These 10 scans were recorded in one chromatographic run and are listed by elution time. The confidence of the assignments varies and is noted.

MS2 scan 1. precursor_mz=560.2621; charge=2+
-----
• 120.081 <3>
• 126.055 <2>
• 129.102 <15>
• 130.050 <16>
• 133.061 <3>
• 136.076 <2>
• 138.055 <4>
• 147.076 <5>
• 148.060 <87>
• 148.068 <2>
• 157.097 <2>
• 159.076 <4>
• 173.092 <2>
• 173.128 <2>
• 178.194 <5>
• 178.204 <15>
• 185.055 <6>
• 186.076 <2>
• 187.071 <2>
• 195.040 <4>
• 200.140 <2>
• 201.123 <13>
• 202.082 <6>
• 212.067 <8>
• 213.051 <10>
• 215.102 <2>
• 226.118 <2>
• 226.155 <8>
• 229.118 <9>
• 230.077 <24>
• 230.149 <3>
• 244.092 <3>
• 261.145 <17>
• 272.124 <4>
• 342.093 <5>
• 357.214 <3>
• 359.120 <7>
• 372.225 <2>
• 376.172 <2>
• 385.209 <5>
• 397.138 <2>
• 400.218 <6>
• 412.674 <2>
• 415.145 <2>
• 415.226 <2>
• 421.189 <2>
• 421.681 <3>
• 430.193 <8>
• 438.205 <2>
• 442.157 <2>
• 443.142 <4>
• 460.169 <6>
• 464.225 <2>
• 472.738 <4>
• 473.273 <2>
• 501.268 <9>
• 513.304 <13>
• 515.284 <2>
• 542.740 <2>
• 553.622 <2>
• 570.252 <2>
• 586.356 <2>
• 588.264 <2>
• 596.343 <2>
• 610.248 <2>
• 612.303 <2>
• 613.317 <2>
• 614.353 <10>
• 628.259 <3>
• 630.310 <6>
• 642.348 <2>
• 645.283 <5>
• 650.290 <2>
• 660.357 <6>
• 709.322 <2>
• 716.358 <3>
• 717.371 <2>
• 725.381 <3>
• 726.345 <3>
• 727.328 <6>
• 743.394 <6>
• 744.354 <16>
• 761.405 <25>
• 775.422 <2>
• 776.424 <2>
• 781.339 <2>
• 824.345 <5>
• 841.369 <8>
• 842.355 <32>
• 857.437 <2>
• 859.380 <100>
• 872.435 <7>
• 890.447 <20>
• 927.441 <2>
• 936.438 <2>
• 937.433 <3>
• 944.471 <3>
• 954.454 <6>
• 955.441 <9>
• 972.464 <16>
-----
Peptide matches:
* DNETKGVDIE	high, 99%
Modified residues: none | Theoretical neutral mass: 1118.5091 Da
Peak identities: 129.102 = internal GV-CO, 130.050 = y(1)-H2O, 148.060 = y(1), 157.097 = internal GV, 201.123 = internal DI-CO, 202.082 = a(2), 212.067 = b(2)-H2O, 213.051 = b(2)-NH3, 215.102 = internal VD, 229.118 = internal DI, 230.077 = b(2), 230.149 = internal TK, 244.092 = internal NE, 261.145 = y(2), 272.124 = internal GVD, 342.093 = b(3)-NH3, 359.120 = b(3), 376.172 = y(3), 385.209 = internal GVDI, 400.218 = internal KGVD, 421.189 = b(8)-H2O²⁺, 421.681 = b(8)-NH3²⁺, 430.193 = b(8)²⁺, 442.157 = b(4)-H2O, 443.142 = b(4)-NH3, 460.169 = b(4), 570.252 = b(5)-H2O, 588.264 = b(5), 628.259 = b(6)-NH3, 642.348 = y(6)-H2O, 645.283 = b(6), 660.357 = y(6), 716.358 = a(7), 726.345 = b(7)-H2O, 727.328 = b(7)-NH3, 743.394 = y(7)-H2O, 744.354 = b(7), 761.405 = y(7), 841.369 = b(8)-H2O, 842.355 = b(8)-NH3, 859.380 = b(8), 872.435 = y(8)-H2O, 890.447 = y(8), 944.471 = a(9), 954.454 = b(9)-H2O, 955.441 = b(9)-NH3, 972.464 = b(9)

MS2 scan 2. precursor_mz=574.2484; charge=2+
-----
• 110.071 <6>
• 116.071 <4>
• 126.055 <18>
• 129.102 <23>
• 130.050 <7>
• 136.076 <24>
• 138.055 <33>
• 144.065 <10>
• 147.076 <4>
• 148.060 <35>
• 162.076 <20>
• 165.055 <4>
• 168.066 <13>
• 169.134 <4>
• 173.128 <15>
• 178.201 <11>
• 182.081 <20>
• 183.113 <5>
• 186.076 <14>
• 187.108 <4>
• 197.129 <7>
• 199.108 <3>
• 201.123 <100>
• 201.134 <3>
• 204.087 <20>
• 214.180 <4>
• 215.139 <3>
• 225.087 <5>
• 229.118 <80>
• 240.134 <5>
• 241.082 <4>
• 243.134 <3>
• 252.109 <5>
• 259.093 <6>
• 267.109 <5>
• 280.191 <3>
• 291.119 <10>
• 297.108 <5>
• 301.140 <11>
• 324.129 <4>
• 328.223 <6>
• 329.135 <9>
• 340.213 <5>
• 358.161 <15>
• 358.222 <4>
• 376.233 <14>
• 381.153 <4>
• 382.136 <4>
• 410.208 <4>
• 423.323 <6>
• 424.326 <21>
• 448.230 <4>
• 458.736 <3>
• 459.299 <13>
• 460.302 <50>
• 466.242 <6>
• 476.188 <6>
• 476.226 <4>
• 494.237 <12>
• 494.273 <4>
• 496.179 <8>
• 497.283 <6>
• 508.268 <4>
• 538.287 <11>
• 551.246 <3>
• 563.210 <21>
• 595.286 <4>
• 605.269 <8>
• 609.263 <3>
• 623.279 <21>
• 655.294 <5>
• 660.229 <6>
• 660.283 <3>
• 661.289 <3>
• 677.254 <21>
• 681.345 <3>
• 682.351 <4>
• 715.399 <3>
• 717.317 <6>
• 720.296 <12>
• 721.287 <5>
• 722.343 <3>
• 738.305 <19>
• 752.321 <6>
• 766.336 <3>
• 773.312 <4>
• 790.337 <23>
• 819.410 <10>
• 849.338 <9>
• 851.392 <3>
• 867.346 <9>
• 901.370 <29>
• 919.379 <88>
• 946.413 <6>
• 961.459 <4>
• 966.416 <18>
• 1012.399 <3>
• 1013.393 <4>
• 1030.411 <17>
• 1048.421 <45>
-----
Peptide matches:
* VEELNHEDY	high, 99%
Modified residues: none | Theoretical neutral mass: 1146.4829 Da
Peak identities: 110.071 = imm(H), 136.076 = imm(Y), 182.081 = y(1), 201.123 = a(2), 215.139 = internal EL-CO, 229.118 = b(2), 241.082 = internal EE-H2O, 243.134 = internal EL, 252.109 = internal NH, 259.093 = internal EE, 267.109 = internal HE, 297.108 = y(2), 358.161 = b(3), 381.153 = internal NHE, 382.136 = internal HED, 494.237 = internal ELNH, 496.179 = internal NHED, 563.210 = y(4), 660.229 = y(5)-NH3, 677.254 = y(5), 722.343 = b(6), 773.312 = y(6)-NH3, 790.337 = y(6), 851.392 = b(7), 901.370 = y(7)-H2O, 919.379 = y(7), 966.416 = b(8), 1030.411 = y(8)-H2O, 1048.421 = y(8)

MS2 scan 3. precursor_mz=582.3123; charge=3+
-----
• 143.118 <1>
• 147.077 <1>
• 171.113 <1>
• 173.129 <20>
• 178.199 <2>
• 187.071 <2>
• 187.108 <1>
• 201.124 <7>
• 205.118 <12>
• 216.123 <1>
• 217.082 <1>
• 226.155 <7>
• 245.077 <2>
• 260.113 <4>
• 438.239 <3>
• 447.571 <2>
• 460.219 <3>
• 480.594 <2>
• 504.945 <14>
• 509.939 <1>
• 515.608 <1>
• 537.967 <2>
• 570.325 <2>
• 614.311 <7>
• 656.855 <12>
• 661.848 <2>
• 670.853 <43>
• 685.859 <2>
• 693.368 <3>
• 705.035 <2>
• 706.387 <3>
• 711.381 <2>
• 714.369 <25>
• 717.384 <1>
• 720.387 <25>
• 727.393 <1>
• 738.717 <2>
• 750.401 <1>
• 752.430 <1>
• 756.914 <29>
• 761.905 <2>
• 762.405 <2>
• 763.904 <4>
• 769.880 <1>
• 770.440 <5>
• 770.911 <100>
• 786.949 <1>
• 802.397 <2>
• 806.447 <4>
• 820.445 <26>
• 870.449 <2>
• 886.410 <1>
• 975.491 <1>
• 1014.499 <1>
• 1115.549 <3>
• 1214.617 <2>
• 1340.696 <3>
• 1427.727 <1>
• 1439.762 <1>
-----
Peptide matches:
* SLPKTKDWREEGIVS	fairly high, 90%
Modified residues: none | Theoretical neutral mass: 1743.9155 Da
Peak identities: 143.118 = internal GI-CO, 171.113 = internal GI, 173.129 = a(2), 187.071 = internal EG, 187.108 = y(2)-H2O, 201.124 = b(2), 205.118 = y(2), 226.155 = internal PK, 515.608 = y(13)³⁺, 570.325 = internal PKTKD, 685.859 = b(11)²⁺, 714.369 = b(12)²⁺, 752.430 = b(7)-H2O, 761.905 = b(13)-H2O²⁺, 762.405 = b(13)-H2O²⁺ M+1, 763.904 = y(13)-H2O²⁺, 770.440 = b(7), 770.911 = b(13)²⁺, 820.445 = b(14)²⁺, 975.491 = y(8), 1427.727 = b(12)

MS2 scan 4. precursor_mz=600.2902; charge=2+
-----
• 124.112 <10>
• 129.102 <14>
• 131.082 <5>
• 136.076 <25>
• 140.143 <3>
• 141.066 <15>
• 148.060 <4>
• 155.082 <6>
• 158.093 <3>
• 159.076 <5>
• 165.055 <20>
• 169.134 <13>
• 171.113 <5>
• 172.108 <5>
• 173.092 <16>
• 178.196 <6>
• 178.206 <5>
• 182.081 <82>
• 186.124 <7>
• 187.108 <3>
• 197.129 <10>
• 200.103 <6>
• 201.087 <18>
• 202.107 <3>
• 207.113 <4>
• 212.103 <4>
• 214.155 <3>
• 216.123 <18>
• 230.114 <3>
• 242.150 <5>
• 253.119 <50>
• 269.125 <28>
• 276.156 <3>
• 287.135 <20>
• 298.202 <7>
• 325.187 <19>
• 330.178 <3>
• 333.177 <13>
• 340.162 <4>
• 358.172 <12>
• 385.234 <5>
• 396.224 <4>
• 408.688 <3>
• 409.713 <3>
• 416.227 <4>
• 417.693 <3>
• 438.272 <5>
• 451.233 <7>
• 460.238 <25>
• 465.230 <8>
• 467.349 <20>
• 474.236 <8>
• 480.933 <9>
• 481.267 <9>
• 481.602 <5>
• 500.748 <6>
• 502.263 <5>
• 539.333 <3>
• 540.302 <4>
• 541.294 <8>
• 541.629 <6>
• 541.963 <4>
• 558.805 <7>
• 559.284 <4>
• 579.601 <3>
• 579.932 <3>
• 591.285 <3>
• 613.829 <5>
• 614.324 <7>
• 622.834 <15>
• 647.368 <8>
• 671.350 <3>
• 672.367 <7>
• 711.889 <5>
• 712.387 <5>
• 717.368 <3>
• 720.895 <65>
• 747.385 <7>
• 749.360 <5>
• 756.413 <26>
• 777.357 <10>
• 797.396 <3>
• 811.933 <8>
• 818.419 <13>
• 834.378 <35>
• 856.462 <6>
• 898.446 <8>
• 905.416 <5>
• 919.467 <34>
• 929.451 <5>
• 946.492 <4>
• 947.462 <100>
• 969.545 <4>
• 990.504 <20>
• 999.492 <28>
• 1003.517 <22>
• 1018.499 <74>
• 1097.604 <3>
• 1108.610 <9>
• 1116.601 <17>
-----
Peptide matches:
* AETTRSMGLAY	high, 99%
Modified residues: none | Theoretical neutral mass: 1198.5652 Da
Peak identities: 136.076 = imm(Y), 173.092 = a(2), 182.081 = y(1), 201.087 = b(2), 242.150 = internal GLA, 253.119 = y(2), 408.688 = b(8)-H2O²⁺, 417.693 = b(8)²⁺, 465.230 = b(9)-H2O²⁺, 474.236 = b(9)²⁺, 500.748 = b(10)-H2O²⁺, 559.284 = b(5), 591.285 = precursor-H2O²⁺, 749.360 = a(7), 777.357 = b(7), 797.396 = y(7), 834.378 = b(8), 898.446 = y(8), 919.467 = a(9), 929.451 = b(9)-H2O, 947.462 = b(9), 990.504 = a(10), 999.492 = y(9), 1018.499 = b(10)
Probable second peptide in the scan: GTQAPVQLGSLRAADGKE (3+, m/z 599.99): 148.060 = y(1), 159.076 = b(2), 276.156 = y(2), 287.135 = b(3), 333.177 = y(3), 358.172 = b(4), 946.492 = y(9), 1003.517 = y(10), 1116.601 = y(11)

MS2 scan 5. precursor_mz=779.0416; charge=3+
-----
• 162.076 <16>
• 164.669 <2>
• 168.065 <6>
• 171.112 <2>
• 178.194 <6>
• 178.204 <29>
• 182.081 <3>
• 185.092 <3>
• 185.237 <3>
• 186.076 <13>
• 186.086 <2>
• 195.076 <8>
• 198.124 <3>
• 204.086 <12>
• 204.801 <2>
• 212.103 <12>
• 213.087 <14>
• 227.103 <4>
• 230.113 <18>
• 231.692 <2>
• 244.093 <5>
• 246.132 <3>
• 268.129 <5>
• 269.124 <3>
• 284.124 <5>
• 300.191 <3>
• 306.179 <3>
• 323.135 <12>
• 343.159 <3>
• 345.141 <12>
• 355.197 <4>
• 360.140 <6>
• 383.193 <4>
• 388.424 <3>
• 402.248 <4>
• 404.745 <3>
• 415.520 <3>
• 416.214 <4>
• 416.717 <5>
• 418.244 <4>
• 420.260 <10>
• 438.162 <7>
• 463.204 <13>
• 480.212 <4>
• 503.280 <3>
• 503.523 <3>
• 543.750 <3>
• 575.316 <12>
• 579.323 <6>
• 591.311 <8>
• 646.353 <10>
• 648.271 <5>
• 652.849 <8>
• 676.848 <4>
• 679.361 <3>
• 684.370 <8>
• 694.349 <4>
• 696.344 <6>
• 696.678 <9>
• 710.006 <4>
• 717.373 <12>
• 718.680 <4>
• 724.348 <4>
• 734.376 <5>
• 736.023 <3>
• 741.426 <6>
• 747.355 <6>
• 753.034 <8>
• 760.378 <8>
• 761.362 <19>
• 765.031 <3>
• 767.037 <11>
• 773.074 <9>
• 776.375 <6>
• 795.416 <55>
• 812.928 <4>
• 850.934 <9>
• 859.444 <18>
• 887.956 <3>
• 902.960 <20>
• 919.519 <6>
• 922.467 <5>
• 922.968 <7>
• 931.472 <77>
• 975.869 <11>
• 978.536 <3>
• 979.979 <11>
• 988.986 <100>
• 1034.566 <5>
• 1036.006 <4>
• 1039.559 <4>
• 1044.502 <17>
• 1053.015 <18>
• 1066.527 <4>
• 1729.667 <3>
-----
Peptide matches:
* [Acetyl]-STQDGSQGVEAIDTARRSSSLQ	fairly high, 90%
Modified residues: acetylation on the N-terminus | Theoretical neutral mass: 2334.1048 Da
Peak identities: 186.086 = internal QG, 212.103 = internal TQ-H2O, 213.087 = b(2)-H2O, 230.113 = internal TQ, 244.093 = internal QD, 345.141 = internal TQD, 416.214 = y(4)-H2O, 503.280 = y(9)²⁺, 652.849 = y(12)²⁺, 717.373 = y(13)²⁺, 736.023 = y(21)³⁺, 795.416 = y(15)²⁺, 850.934 = y(16)-NH3²⁺, 859.444 = y(16)²⁺, 902.960 = y(17)²⁺, 922.467 = y(18)-H2O²⁺, 922.968 = y(18)-H2O²⁺ M+1, 931.472 = y(18)²⁺, 979.979 = y(19)-H2O²⁺, 988.986 = y(19)²⁺, 1044.502 = y(20)-NH3²⁺, 1053.015 = y(20)²⁺

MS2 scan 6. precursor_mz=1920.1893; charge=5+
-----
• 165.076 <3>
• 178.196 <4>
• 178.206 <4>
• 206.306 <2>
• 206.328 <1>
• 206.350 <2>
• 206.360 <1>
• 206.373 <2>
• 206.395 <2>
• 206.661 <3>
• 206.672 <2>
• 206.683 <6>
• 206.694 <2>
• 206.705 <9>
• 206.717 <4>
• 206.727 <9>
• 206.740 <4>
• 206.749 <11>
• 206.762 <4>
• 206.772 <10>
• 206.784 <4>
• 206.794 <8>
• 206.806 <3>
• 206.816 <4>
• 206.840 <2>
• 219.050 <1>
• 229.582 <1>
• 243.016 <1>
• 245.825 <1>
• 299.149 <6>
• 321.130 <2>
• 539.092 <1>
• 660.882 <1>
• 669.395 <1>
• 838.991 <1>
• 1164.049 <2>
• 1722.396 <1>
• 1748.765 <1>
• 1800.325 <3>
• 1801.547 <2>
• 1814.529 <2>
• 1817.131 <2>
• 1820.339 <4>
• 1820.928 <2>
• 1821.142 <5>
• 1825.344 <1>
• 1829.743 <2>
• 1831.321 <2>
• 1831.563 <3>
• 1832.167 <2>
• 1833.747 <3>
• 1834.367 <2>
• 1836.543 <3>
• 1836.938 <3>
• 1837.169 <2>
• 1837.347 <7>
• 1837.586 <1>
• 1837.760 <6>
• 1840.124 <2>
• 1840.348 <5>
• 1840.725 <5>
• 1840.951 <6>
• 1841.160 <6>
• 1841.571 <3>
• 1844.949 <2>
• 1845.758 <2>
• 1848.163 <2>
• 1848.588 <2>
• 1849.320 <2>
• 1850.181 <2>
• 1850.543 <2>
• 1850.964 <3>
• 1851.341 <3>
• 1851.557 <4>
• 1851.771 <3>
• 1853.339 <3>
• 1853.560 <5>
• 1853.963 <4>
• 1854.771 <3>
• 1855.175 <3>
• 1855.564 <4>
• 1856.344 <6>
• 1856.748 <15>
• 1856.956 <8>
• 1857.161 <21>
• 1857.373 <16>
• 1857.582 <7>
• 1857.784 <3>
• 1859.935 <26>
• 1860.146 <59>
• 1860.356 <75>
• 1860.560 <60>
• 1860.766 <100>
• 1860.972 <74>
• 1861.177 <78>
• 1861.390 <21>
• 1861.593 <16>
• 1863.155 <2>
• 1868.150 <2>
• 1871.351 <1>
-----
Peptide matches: unidentified

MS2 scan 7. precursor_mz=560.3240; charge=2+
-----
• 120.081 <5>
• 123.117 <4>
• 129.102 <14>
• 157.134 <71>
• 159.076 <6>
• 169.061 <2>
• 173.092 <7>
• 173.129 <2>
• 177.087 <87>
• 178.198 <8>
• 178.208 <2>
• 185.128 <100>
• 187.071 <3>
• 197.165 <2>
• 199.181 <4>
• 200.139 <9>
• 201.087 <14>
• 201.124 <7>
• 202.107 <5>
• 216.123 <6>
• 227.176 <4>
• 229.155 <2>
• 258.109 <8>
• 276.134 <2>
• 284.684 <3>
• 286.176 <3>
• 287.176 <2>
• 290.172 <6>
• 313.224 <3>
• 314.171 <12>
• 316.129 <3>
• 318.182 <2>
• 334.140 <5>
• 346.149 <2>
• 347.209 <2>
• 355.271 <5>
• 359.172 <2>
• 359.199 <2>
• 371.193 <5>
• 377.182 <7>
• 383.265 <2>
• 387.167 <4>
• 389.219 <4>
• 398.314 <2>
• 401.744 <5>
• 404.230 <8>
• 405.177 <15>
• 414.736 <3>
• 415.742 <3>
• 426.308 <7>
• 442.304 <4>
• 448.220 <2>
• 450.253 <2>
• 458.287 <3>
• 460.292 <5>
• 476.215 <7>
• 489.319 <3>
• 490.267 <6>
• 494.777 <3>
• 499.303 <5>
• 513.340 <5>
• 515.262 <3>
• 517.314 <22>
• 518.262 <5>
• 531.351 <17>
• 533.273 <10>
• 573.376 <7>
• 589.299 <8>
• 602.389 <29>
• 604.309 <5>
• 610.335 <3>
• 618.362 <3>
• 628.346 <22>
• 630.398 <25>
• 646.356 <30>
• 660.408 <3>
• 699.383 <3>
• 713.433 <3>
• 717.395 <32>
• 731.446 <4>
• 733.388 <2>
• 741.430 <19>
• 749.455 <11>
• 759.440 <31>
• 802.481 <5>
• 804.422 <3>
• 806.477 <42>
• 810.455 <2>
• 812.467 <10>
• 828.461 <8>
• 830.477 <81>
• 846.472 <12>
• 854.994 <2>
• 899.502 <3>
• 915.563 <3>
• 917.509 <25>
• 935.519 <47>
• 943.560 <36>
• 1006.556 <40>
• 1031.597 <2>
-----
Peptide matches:
* IAEGFAKIISA	high, 99%
Modified residues: none | Theoretical neutral mass: 1118.6336 Da
Peak identities: 120.081 = imm(F), 157.134 = a(2), 159.076 = y(2)-H2O, 169.061 = internal EG-H2O, 173.092 = internal AE-CO, 173.129 = internal IS-CO, 177.087 = y(2), 185.128 = b(2), 187.071 = internal EG, 199.181 = internal II-CO, 200.139 = internal AK, 201.087 = internal AE, 201.124 = internal IS, 227.176 = internal II, 258.109 = internal AEG, 276.134 = internal GFA, 286.176 = a(3), 290.172 = y(3), 313.224 = internal AKI, 314.171 = b(3), 316.129 = internal EGF-H2O, 334.140 = internal EGF, 347.209 = internal FAK, 355.271 = internal KII, 359.199 = b(7)²⁺, 371.193 = b(4), 404.230 = internal GFAK, 405.177 = internal AEGF, 415.742 = b(8)²⁺, 426.308 = internal AKII, 442.304 = internal KIIS, 460.292 = internal FAKI, 490.267 = a(5), 494.777 = y(10)-H2O²⁺, 513.340 = y(5)-H2O, 518.262 = b(5), 531.351 = y(5), 589.299 = b(6), 602.389 = y(6), 699.383 = b(7)-H2O, 717.395 = b(7), 731.446 = y(7)-H2O, 749.455 = y(7), 802.481 = a(8), 806.477 = y(8), 812.467 = b(8)-H2O, 830.477 = b(8), 915.563 = a(9), 917.509 = y(9)-H2O, 935.519 = y(9), 943.560 = b(9), 1006.556 = y(10)

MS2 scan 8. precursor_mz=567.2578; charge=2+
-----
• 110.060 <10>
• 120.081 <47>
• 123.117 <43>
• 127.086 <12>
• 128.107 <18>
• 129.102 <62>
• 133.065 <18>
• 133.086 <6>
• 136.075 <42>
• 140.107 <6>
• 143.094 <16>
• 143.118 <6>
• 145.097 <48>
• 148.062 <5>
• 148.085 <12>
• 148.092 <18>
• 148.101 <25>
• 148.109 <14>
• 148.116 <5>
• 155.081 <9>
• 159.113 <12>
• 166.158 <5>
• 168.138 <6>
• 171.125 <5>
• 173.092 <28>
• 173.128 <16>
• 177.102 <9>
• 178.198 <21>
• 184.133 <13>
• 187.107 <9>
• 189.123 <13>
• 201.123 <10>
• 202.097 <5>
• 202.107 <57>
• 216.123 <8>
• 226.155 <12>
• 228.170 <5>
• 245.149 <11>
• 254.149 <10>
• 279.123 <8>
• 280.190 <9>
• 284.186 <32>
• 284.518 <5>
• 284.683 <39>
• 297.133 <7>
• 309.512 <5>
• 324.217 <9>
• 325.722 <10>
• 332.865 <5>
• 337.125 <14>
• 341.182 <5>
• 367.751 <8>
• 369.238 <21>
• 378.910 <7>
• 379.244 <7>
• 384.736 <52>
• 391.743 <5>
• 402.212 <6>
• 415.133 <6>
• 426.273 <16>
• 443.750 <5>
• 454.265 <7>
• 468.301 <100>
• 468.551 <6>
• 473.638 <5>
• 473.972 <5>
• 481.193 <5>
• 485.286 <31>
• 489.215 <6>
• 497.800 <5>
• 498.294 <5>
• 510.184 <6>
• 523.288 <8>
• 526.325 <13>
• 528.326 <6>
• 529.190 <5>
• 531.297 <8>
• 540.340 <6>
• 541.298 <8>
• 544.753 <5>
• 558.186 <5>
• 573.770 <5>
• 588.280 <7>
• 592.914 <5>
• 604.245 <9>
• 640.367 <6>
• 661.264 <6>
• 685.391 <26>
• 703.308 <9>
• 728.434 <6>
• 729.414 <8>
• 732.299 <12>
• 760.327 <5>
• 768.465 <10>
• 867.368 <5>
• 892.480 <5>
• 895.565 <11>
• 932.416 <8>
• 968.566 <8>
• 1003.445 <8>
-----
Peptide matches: unknown

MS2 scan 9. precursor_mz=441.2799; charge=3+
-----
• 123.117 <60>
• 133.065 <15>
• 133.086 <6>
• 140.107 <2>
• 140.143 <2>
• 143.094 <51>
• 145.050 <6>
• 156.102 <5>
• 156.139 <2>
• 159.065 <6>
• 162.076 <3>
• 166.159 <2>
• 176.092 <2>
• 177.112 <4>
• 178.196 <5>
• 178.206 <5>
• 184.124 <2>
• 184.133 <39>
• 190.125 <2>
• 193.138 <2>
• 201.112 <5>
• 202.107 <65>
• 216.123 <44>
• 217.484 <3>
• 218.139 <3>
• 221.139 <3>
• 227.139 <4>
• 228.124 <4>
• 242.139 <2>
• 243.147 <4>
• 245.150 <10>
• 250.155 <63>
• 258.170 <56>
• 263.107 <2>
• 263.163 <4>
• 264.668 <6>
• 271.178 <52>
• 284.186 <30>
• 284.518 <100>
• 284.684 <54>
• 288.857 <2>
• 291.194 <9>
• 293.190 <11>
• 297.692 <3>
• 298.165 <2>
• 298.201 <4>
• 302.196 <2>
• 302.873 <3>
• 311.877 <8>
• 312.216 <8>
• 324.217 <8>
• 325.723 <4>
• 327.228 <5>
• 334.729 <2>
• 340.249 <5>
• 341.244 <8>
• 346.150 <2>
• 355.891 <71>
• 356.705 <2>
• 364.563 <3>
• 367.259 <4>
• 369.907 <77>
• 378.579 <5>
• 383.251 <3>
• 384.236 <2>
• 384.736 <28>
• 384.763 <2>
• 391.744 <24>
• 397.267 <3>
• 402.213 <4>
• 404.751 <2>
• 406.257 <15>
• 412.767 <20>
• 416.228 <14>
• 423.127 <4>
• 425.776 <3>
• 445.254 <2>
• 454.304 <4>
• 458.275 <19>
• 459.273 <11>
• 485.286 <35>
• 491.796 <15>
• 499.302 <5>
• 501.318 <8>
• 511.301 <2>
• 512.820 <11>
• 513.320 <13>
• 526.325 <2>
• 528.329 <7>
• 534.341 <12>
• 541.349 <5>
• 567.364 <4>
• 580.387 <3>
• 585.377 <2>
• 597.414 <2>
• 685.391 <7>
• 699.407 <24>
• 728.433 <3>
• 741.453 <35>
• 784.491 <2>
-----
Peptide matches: no reliable match

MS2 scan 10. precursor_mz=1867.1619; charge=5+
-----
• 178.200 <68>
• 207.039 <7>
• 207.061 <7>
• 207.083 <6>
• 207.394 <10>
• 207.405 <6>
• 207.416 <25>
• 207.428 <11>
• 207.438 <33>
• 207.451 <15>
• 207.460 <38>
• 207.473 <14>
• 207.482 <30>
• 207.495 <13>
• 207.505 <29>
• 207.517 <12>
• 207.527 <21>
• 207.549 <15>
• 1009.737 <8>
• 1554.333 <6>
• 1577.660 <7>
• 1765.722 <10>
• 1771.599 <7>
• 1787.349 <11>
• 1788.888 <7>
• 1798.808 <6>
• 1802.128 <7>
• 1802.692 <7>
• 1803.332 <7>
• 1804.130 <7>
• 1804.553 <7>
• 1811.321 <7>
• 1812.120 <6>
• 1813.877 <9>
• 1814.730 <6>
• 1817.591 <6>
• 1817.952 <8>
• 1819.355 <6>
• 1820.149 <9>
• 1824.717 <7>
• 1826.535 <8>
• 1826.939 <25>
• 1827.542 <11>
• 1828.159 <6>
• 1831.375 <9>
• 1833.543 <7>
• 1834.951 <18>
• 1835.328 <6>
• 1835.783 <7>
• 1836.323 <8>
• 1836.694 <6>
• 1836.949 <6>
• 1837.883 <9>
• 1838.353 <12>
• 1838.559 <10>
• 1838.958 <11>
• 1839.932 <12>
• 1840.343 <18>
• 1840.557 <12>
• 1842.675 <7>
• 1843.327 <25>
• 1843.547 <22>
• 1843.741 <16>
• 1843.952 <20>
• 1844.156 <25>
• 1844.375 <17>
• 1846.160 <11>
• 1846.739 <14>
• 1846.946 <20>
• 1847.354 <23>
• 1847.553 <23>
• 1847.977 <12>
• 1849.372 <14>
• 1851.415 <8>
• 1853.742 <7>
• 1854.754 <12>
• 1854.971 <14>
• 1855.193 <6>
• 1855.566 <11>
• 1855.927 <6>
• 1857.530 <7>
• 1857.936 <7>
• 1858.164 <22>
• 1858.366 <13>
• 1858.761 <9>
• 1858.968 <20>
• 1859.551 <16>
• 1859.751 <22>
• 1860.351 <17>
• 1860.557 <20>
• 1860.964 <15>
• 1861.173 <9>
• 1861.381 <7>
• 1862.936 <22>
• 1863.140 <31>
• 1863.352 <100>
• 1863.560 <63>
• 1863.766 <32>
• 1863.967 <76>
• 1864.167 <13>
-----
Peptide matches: no confident match

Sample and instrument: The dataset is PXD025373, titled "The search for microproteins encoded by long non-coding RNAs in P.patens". Sample from Physcomitrium patens. Endogenous peptide extraction as described previously; LC-MS/MS on a Q Exactive HF. Experimental condition: material: gametophore; extract: endogenous peptides. No protease was added before measurement. The spectra come from Q Exactive HF, and fragmentation was by HCD.